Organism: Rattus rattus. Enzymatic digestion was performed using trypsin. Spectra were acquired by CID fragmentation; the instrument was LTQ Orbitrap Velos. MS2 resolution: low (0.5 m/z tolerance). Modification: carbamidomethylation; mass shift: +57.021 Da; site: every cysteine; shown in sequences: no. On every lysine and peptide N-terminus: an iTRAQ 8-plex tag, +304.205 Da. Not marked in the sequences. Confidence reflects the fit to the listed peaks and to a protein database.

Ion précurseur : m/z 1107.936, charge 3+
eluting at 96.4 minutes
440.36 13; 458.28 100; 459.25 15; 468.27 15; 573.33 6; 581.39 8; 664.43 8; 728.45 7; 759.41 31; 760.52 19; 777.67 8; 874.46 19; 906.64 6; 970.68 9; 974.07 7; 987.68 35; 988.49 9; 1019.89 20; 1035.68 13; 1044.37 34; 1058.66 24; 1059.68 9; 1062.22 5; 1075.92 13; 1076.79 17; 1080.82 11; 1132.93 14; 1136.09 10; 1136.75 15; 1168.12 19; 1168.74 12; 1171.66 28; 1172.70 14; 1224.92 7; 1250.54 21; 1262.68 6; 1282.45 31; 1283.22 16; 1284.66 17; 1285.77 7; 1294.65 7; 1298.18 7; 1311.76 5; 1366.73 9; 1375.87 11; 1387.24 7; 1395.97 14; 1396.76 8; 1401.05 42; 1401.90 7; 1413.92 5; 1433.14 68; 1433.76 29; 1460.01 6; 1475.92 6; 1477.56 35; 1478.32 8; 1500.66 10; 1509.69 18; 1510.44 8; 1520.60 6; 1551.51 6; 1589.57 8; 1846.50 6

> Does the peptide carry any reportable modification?
Yes. What should be reported: oxidation on M3.

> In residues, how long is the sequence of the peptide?
It contains 23 residues.

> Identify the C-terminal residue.
Arginine, R.

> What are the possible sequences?
YLM(ox)IEEYLTKELLALDSVDPEGR
Assignment confidence: probable

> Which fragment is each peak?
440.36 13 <a1>; 458.28 100 <y4>; 459.25 15 <y4 isotope>; 468.27 15 <b1>; 573.33 6 <y5>; 581.39 8 <b2>; 664.43 8 <?>; 728.45 7 <b3>; 759.41 31 <y7>; 760.52 19 <y7 isotope>; 777.67 8 <?>; 874.46 19 <y8>; 906.64 6 <?>; 970.68 9 <b5>; 974.07 7 <y15 2+>; 987.68 35 <y9>; 988.49 9 <y9 isotope>; 1019.89 20 <b11 2+>; 1035.68 13 <?>; 1044.37 34 <?>; 1058.66 24 <y10>; 1059.68 9 <y10 isotope>; 1062.22 5 <?>; 1075.92 13 <?>; 1076.79 17 <?>; 1080.82 11 <?>; 1132.93 14 <b13 2+>; 1136.09 10 <?>; 1136.75 15 <?>; 1168.12 19 <?>; 1168.74 12 <?>; 1171.66 28 <y11>; 1172.70 14 <y11 isotope>; 1224.92 7 <b15 2+>; 1250.54 21 <?>; 1262.68 6 <b7>; 1282.45 31 <b16 2+>; 1283.22 16 <?>; 1284.66 17 <y12>; 1285.77 7 <y12 isotope>; 1294.65 7 <?>; 1298.18 7 <?>; 1311.76 5 <?>; 1366.73 9 <?>; 1375.87 11 <?>; 1387.24 7 <?>; 1395.97 14 <?>; 1396.76 8 <?>; 1401.05 42 <?>; 1401.90 7 <?>; 1413.92 5 <y13>; 1433.14 68 <b19 2+>; 1433.76 29 <?>; 1460.01 6 <?>; 1475.92 6 <?>; 1477.56 35 <?>; 1478.32 8 <?>; 1500.66 10 <?>; 1509.69 18 <?>; 1510.44 8 <?>; 1520.60 6 <?>; 1551.51 6 <?>; 1589.57 8 <?>; 1846.50 6 <?>

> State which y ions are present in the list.
y4, y5, y7, y8, y9, y10, y11, y12, y13 and y15.

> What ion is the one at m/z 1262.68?
Peak m/z 1262.68 -> b7: the first 7 residues (YLMIEEY), charge 1+.

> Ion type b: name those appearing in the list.
b1, b2, b3, b5, b7, b11, b13, b15, b16 and b19.